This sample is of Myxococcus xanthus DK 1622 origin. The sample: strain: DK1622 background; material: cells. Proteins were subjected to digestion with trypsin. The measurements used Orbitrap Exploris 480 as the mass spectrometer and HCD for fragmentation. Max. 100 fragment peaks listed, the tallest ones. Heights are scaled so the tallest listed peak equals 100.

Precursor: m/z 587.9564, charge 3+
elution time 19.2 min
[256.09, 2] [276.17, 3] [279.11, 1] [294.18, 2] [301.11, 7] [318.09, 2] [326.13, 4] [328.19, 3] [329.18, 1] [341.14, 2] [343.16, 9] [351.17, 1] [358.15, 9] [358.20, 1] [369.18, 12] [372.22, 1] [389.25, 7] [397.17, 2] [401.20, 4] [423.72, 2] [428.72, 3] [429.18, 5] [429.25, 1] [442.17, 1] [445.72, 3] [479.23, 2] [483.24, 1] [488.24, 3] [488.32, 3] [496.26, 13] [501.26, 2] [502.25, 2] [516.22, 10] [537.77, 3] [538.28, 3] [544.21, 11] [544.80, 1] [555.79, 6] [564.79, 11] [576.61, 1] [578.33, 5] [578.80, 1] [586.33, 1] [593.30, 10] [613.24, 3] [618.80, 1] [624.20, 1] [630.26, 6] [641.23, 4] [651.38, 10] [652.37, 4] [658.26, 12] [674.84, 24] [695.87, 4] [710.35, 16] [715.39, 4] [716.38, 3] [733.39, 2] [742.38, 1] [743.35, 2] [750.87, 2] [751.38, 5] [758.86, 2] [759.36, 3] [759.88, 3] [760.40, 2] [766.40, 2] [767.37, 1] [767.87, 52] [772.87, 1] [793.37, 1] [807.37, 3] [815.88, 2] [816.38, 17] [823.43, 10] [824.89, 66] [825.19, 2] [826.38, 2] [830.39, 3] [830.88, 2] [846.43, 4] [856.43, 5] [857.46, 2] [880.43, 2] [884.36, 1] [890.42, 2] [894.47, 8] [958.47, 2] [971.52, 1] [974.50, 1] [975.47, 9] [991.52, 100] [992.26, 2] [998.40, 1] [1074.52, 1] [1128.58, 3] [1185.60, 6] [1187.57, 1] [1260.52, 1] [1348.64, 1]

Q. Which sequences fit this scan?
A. INDAYGHPAGDYVLTR - high

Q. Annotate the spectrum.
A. y2 = 276.17; int(NDA) = 301.11; b3-NH3 = 326.13; int(PAGD) = 341.14; b3 = 343.16; int(YGH) = 358.15; y3-NH3 = 372.22; y3 = 389.25; b4-NH3 = 397.17; y4 = 488.32; y9^2 = 496.26; y10-H2O^2 = 555.79; y10^2 = 564.79; y11^2 = 593.30; y5 = 651.38; y12^2 = 674.84; y13^2 = 710.35; y14-H2O^2 = 758.86; y14-NH3^2 = 759.36; y6 = 766.40; y14^2 = 767.87; y15-H2O^2 = 815.88; y15-NH3^2 = 816.38; y7 = 823.43; y15^2 = 824.89; y8 = 894.47; y9-NH3 = 974.50; y9 = 991.52; y10 = 1128.58; y11 = 1185.60
Likely interfering peptide: VVEMHGNLFK, 2+, precursor 587.31. Ions: y2 = 294.18; b3 = 328.19; y5 = 578.33; y6 = 715.39; y7 = 846.43; b8 = 880.43; y8 = 975.47